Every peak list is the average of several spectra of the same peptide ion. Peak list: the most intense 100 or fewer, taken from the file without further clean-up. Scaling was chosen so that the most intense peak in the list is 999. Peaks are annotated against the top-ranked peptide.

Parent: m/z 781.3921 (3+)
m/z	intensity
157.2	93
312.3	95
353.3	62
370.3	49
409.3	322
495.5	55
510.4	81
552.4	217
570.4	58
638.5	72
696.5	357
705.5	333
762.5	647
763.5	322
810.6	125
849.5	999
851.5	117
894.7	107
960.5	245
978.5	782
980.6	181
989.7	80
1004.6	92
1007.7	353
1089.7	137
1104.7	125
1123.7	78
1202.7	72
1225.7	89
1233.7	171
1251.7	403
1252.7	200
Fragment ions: {"409.3": "y3", "705.5": "y7", "353.3": "y7++", "762.5": "y8", "849.5": "y9", "978.5": "y10", "894.7": "b8", "1007.7": "b9", "1251.7": "b11", "960.5": "y10-H2O", "1202.7": "y12-H2O", "989.7": "b9-H2O", "495.5": "b9-H2O++", "1104.7": "b10-H2O", "1233.7": "b11-H2O", "810.6": "b15-H2O++", "1089.7": "b21-H2O++", "763.5": "y8 iso1", "1252.7": "b11 iso1"}
Top hit: EDPTLKPILDEIESGGPAAMMK (90%)
Modifications: none; Formula: C101H168N24O35S2; Monoisotopic mass: 2341.1545 Da; Matched intensity: 78%

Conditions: Sample origin: Zea mays. Ion dissociation was performed by HCD. Fragment m/z values are accurate only to about 0.5.